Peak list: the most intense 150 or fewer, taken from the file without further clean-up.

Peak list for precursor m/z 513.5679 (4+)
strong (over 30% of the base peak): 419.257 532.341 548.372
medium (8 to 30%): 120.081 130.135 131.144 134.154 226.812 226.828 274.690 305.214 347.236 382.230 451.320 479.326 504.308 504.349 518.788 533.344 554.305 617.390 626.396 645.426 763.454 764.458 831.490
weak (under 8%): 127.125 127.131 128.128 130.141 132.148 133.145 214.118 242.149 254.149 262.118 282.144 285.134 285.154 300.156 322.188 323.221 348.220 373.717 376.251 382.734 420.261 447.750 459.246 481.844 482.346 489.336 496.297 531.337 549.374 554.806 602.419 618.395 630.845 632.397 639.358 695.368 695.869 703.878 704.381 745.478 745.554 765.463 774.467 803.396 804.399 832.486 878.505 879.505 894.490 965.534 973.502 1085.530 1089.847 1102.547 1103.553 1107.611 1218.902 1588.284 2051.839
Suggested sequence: (tmtpro)-AAGIFNIGLITQPK(tmtpro) (prob. 90%)
Mods: a TMTpro tag on the N-terminus and a TMTpro tag on K14; Calculated mass: 2050.2436 Da; Precursor mass error: -0.5 ppm; Explained intensity: 32%; Bond coverage: 6 of 13; Source protein: Adventurous gliding motility protein V (aglV, Q6MRB0); Protein's organism: Bdellovibrio bacteriovorus; Residues the ladder does not order: A2-G3, F5-N6, I7-Q12
Labelled peaks:
| m/z | ion |
|---|---|
| 120.081 | F immonium |
| 127.125 | tag reporter |
| 127.131 | tag reporter |
| 128.128 | tag reporter |
| 130.135 | tag reporter |
| 130.141 | tag reporter |
| 131.144 | tag reporter |
| 132.148 | tag reporter |
| 133.145 | tag reporter |
| 134.154 | tag reporter |
| 242.149 | int(AGI) |
| 274.690 | y2++ |
| 285.154 | int(NIG) |
| 305.214 | whole tag |
| 376.251 | b1 |
| 451.320 | y1 |
| 504.308 | b3 |
| 548.372 | y2 |
| 549.374 | y2 iso1 |
| 617.390 | b4 |
| 618.395 | b4 iso1 |
| 878.505 | b6 |
| 879.505 | b6 iso1 |

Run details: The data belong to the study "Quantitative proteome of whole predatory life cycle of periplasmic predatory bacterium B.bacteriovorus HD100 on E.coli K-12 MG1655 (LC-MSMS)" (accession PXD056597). The sample was taken from Bdellovibrio bacteriovorus HD100. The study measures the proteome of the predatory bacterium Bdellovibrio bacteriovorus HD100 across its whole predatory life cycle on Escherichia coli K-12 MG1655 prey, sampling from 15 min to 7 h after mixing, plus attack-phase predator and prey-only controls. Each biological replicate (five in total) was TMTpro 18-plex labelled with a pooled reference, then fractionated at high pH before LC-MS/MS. The sample: strain: HD100 and K-12 MG1655; material: cell pellet; genotype: wild type; medium: Ca/HEPES buffer. Digested with trypsin. For these measurements the instrument was Orbitrap Fusion Lumos.